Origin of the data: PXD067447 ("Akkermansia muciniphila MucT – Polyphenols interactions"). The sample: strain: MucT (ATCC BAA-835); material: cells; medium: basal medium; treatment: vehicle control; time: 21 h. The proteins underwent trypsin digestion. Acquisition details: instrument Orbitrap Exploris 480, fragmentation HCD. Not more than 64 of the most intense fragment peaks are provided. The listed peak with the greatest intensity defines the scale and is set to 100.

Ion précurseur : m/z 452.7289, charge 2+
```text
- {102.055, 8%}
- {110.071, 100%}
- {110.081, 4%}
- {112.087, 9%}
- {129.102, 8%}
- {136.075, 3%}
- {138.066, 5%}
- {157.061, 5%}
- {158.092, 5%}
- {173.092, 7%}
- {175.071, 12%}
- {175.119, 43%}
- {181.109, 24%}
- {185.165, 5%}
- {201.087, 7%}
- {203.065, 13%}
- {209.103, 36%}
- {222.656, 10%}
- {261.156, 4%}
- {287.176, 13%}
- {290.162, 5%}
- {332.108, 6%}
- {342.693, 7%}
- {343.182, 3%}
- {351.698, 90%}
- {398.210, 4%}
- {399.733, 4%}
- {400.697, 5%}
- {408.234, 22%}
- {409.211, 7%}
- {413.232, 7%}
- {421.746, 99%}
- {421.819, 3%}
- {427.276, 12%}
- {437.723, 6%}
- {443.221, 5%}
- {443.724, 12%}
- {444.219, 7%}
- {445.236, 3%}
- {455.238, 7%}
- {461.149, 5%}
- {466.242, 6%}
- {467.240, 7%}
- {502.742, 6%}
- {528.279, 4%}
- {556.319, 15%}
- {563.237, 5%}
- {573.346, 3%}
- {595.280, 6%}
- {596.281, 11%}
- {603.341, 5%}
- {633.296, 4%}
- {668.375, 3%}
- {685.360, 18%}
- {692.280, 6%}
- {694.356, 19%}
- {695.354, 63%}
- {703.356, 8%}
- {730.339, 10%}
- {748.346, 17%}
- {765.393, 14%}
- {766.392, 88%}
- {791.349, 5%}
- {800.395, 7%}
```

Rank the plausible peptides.
SDEELRR
Probability correct: 98%
Close rivals: n/a

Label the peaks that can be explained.
102.055 Imm-E
112.087 Imm-R-NH3
158.092 y_1-NH3
175.071 a_2
175.119 y_1
203.065 b_2
287.176 y_4++
332.108 b_3
342.693 y_5-H2O++
343.182 y_5-NH3++
351.698 y_5++
400.697 y_6-NH3++
409.211 y_6++
427.276 y_3-NH3
443.724 precursor-H2O++
461.149 b_4
528.279 int EELR
556.319 y_4-NH3
573.346 y_4
685.360 y_5-NH3
730.339 b_6
800.395 y_6-NH3
Probably mixed in: HAVEQYR, charge 2, m/z 451.73; its peaks: b_2 209.103, y_3 466.242, y_4 595.280, y_5 694.356, y_6 765.393